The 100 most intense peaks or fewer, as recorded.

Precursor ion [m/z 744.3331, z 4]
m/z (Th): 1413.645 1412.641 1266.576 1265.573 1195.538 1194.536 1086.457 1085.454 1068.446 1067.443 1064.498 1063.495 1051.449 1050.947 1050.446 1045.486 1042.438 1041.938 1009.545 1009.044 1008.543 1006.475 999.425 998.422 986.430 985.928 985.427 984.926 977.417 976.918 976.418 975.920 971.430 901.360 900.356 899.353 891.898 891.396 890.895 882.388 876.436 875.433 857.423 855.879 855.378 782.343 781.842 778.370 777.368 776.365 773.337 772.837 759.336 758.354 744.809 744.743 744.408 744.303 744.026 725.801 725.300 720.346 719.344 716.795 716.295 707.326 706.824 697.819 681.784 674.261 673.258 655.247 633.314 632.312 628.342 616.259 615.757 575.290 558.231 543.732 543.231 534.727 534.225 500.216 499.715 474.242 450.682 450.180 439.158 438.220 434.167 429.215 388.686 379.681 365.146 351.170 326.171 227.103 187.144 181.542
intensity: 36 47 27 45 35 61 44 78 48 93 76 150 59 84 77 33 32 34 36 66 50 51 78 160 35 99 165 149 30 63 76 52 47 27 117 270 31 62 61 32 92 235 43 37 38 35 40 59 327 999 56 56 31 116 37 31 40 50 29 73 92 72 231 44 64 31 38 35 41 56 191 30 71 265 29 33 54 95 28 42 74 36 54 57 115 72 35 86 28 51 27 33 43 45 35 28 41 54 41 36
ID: FSHDADPEVSYNSIFAMGMVGSGTNNAR
How sure: 99%
Mass error: +0.4 ppm; Protein match: 26S proteasome non-ATPase regulatory subunit 2 (PSMD2, Q13200); Order not shown by the fragments: F1-A5, P7-E8, Y11-N12, N25-R28
What each peak is: y8 (776.37) | y8 isotope (777.37) | b8 (899.35) | y6 (632.31) | y9 (875.43) | y7 (719.34) | b6 (673.26) | b18++ isotope (985.43) | b9 (998.42) | y11 (1063.50) | b18++ (984.93) | b8 isotope (900.36) | y8-H2O (758.35) | b9++ (499.72) | b18++ 2nd isotope (985.93) | y5 (575.29) | b10-H2O (1067.44) | y9 isotope (876.44) | b13++ (725.30) | b8++ (450.18) | b19++ isotope (1050.95) | b9 isotope (999.43) | b10 (1085.45) | b19++ (1050.45) | y11 isotope (1064.50) | b18-NH3++ (976.42) | b10++ (543.23) | b13++ isotope (725.80) | y7 isotope (720.35) | y4 (474.24) | y6 isotope (633.31) | b13-H2O++ (716.30) | b18-NH3++ isotope (976.92) | b16++ isotope (891.40) | y12 (1194.54) | b16++ (890.90) | y8 2nd isotope (778.37) | b19++ 2nd isotope (1051.45) | b9++ isotope (500.22) | b14-H2O++ (772.84) | b6 isotope (674.26) | b14-H2O++ isotope (773.34) | b10-H2O++ (534.23) | PE internal (227.10) | b11-H2O++ (615.76) | b18-H2O++ (975.92) | y9++ (438.22) | y10 (1006.48) | b10-H2O isotope (1068.45) | y14 (1412.64) | y13 (1265.57) | y8-H2O++ (379.68) | b10 isotope (1086.46) | b13-H2O++ isotope (716.80) | y9-H2O (857.42) | y8++ (388.69) | b10++ isotope (543.73) | b12++ (681.78) | PEV internal (326.17) | b14++ (781.84) | b15++ (855.38) | y14++ (706.82) | b15++ isotope (855.88) | y14 isotope (1413.65) | b10-H2O++ isotope (534.73) | b18++ 3rd isotope (986.43) | y14-H2O++ (697.82) | y12 isotope (1195.54) | b8++ isotope (450.68) | b14++ isotope (782.34) | SYN internal (365.15) | b19-NH3++ (1041.94) | y9-H2O++ (429.22) | b11-H2O++ isotope (616.26) | y11-H2O (1045.49) | b19-NH3++ isotope (1042.44) | b16-NH3++ (882.39) | y14++ isotope (707.33) | y8-NH3 (759.34) | b16++ 2nd isotope (891.90) | b6-H2O (655.25) | b18-NH3++ 2nd isotope (977.42) | HDAD internal (439.16) | y7-H2O++ (351.17) | b5 (558.23) | b8 2nd isotope (901.36) | y13 isotope (1266.58)

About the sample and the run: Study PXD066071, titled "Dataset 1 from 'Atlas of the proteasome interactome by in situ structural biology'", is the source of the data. Organism: Homo sapiens. Sample details: treatment: in situ SDA crosslinking with UV; fraction: SEC fraction 6. The peptides come from proteins digested with trypsin. The instrument was Orbitrap Eclipse.